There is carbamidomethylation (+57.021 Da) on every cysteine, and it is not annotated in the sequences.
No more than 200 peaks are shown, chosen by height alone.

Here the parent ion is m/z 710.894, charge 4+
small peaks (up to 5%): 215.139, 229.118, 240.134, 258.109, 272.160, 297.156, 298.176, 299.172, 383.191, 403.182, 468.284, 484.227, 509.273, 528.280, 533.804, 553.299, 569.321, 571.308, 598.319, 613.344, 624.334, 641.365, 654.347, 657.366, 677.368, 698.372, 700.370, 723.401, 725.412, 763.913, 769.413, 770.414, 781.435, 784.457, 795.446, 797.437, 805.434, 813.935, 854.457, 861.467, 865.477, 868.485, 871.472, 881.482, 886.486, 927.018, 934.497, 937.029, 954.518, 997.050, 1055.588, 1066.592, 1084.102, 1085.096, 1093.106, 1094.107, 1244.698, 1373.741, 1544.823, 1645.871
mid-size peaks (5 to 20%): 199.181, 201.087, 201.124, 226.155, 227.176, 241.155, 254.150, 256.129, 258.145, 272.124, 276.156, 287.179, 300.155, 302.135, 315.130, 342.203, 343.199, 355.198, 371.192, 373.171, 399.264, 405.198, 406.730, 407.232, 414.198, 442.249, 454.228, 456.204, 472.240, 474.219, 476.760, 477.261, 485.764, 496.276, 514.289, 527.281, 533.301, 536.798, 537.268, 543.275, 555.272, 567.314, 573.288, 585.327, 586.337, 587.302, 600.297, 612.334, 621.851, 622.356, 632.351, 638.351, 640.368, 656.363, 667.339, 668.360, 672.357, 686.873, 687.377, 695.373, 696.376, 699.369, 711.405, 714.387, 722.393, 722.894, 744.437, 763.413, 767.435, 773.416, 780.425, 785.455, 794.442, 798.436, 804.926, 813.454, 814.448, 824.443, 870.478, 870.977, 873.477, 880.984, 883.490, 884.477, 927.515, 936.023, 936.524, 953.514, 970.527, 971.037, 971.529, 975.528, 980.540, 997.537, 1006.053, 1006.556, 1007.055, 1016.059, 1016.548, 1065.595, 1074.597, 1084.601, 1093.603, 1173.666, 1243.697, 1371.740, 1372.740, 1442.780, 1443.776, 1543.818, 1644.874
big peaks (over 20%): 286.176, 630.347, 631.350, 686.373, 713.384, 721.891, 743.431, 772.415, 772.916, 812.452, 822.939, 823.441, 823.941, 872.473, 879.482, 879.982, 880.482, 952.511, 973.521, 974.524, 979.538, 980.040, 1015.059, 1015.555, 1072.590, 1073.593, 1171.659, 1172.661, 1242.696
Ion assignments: 199.181: internal-LL-CO | 201.087: internal-AE | 201.124: internal-SL | 215.139: internal-LT | 226.155: internal-PK | 227.176: internal-LL | 229.118: internal-LD | 254.150: internal-ASL-H2O | 258.109: internal-DAA | 258.145: y2-H2O | 272.124: internal-AEA | 272.160: internal-ASL | 276.156: y2 | 286.176: b3 | 287.179: b3 13C | 299.172: internal-AAGV | 300.155: internal-LDA | 302.135: internal-TAE | 315.130: internal-DAAG | 342.203: internal-LLD | 355.198: internal-PKE | 371.192: internal-LDAA | 373.171: internal-TAEA | 399.264: b4 | 403.182: internal-TTAE | 405.198: y3 | 468.284: internal-EIPK | 496.276: b5-H2O | 514.289: b5 | 536.798: y9(2+) | 567.314: b6-H2O | 585.327: b6 | 612.334: y5-H2O | 621.851: y11(2+) | 622.356: y11(2+) 13C | 630.347: y5 | 631.350: y5 13C | 632.351: y5 13C2 | 638.351: b7-H2O | 656.363: b7 | 657.366: b7 13C | 677.368: y12-H2O(2+) | 686.373: y12(2+) | 686.873: y12(2+) 13C | 687.377: y12(2+) 13C2 | 695.373: b8-H2O | 696.376: b8-H2O 13C | 713.384: b8 | 714.387: b8 13C | 721.891: y13(2+) | 722.393: y13(2+) 13C | 722.894: y13(2+) 13C2 | 723.401: y13(2+) 13C3 | 743.431: y6 | 744.437: y6 13C | 763.413: y14-H2O(2+) | 763.913: y14-H2O(2+) 13C | 772.415: y14(2+) | 772.916: y14(2+) 13C | 773.416: y14(2+) 13C2 | 784.457: a9 | 785.455: a9 13C | 794.442: b9-H2O | 795.446: b9-H2O 13C | 812.452: b9 | 813.454: b9 13C | 813.935: y15-H2O(2+) | 822.939: y15(2+) | 823.441: y15(2+) 13C | 823.941: y15(2+) 13C2 | 824.443: y15(2+) 13C3 | 854.457: y7-H2O | 865.477: b10-H2O | 870.478: y16-H2O(2+) | 870.977: y16-H2O(2+) 13C | 871.472: y16-H2O(2+) 13C2 | 872.473: y7 | 873.477: y7 13C | 879.482: y16(2+) | 879.982: y16(2+) 13C | 880.482: y16(2+) 13C2 | 880.984: y16(2+) 13C3 | 883.490: b10 | 927.018: y17-H2O(2+) | 927.515: y17-NH3(2+) | 936.023: y17(2+) | 936.524: y17(2+) 13C | 937.029: y17(2+) 13C2 | 952.511: b11-H2O | 953.514: b11-H2O 13C | 954.518: b11-H2O 13C2 | 970.527: b11 | 971.529: b11 13C | 973.521: y8 | 974.524: y8 13C | 975.528: y8 13C2 | 979.538: y18(2+) | 980.040: y18(2+) 13C | 980.540: y18(2+) 13C2 | 1006.053: y19-H2O(2+) | 1006.556: y19-H2O(2+) 13C | 1007.055: y19-H2O(2+) 13C2 | 1015.059: y19(2+) | 1015.555: y19(2+) 13C | 1016.059: y19(2+) 13C2 | 1055.588: y20-H2O(2+) | 1065.595: b12-H2O | 1066.592: b12-H2O 13C | 1072.590: y9 | 1073.593: y9 13C | 1074.597: y9 13C2 | 1084.102: y21-H2O(2+) | 1084.601: y21-H2O(2+) 13C | 1085.096: y21-H2O(2+) 13C2 | 1093.106: y21(2+) | 1093.603: y21(2+) 13C | 1094.107: y21(2+) 13C2 | 1171.659: y10 | 1172.661: y10 13C | 1173.666: y10 13C2 | 1242.696: y11 | 1243.697: y11 13C | 1244.698: y11 13C2 | 1371.740: y12 | 1372.740: y12 13C | 1373.741: y12 13C2 | 1442.780: y13 | 1443.776: y13 13C | 1543.818: y14 | 1544.823: y14 13C | 1644.874: y15 | 1645.871: y15 13C
Peptide: TALLDAAGVASLLTTAEAVVTEIPKEEK
Certainty: 99%
Elemental formula: C125H214N30O44
Share of listed intensity explained: 83%
Bonds covered: 23 of 27
Protein match: 60 kDa heat shock protein, mitochondrial (Hspd1, P63038)
Taxon: Mus musculus
Stretches of unproven order: T1-L3, P24-K25, E27-K28

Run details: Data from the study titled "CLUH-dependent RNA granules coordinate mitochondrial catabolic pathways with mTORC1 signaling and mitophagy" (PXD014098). The sample originates from Mus musculus. The sample: material: primary hepatocytes; genotype: liver-specific Cluh knockout. The peptides result from digestion with trypsin. Instrument and fragmentation method: Q Exactive, HCD.